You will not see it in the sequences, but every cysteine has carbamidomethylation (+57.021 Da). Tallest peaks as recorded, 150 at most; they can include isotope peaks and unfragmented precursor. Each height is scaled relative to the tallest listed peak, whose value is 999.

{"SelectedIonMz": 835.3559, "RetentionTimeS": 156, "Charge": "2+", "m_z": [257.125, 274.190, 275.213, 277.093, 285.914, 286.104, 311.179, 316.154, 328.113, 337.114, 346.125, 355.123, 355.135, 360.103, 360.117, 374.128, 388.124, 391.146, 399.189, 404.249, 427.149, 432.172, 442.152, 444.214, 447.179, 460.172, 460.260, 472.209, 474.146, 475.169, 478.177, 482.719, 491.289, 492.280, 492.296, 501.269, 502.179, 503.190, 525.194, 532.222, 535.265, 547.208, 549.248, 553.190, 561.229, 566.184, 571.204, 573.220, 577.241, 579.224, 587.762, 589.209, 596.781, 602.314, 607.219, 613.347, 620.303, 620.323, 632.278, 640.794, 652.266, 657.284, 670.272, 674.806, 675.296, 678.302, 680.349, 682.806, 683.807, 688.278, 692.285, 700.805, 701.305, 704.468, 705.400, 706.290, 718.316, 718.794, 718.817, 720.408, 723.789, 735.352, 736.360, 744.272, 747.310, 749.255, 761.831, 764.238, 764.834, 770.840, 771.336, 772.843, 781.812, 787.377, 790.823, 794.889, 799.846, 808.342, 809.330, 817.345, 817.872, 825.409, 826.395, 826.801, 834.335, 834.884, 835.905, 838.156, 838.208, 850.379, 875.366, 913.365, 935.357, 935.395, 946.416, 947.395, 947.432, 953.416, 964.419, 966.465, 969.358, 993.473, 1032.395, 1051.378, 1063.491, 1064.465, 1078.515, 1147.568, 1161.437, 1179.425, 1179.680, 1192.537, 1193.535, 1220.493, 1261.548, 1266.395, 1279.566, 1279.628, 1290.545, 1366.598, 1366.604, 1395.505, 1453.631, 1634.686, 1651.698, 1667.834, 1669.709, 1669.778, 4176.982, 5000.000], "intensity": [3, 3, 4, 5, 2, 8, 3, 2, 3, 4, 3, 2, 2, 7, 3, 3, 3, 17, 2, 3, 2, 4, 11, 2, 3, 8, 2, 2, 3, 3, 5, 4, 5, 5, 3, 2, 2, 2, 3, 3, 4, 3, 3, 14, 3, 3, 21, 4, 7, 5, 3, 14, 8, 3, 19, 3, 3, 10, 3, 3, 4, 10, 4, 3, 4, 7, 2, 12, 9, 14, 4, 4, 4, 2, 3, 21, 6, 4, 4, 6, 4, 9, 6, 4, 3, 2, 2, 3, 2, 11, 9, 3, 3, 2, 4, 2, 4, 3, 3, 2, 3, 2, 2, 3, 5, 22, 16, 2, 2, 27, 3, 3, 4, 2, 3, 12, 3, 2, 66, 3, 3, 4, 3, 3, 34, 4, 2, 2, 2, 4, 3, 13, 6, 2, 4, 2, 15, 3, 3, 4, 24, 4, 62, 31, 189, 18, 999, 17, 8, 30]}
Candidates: {"ESSSSEVNDDESEKK": 0.99}
Chemical formula: C64H104N18O34 | Error: +0.6 ppm | Explained intensity: 68% | Cleavages seen: 13 of 14 | Protein match: Calcium-transporting ATPase (B3G3X4) | Position in protein: 495-509
Explained peaks: 275.213 = y2; 286.104 = b3-H2O; 328.113 = int. ESE-H2O; 346.125 = int. ESE; 360.103 = int. DDE; 391.146 = b4; 404.249 = y3; 460.172 = b5-H2O; 474.146 = int. NDDE; 478.177 = b5; 482.719 = y8^2; 491.289 = y4; 492.296 = y4 13C; 579.224 = a6; 587.762 = y10-H2O^2; 589.209 = b6-H2O; 602.314 = y5-H2O; 607.219 = b6; 620.323 = y5; 674.806 = y12-H2O^2; 675.296 = y12-NH3^2; 688.278 = b7-H2O; 706.290 = b7; 735.352 = y6; 736.360 = y6 13C; 761.831 = y14-H2O^2; 770.840 = y14^2; 771.336 = y14^2 13C; 850.379 = y7; 935.357 = b9; 946.416 = y8-H2O; 947.395 = y8-NH3; 964.419 = y8; 1063.491 = y9; 1179.425 = b11; 1192.537 = y10; 1193.535 = y10 13C; 1261.548 = y11-H2O; 1279.566 = y11; 1366.604 = y12; 1395.505 = b13; 1453.631 = y13; 1669.709 = parent

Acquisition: Material from Adineta vaga was analysed. Conditions of this sample: material: whole animal soluble protein extract. Proteolysis was carried out with trypsin. Acquisition was done on timsTOF Pro.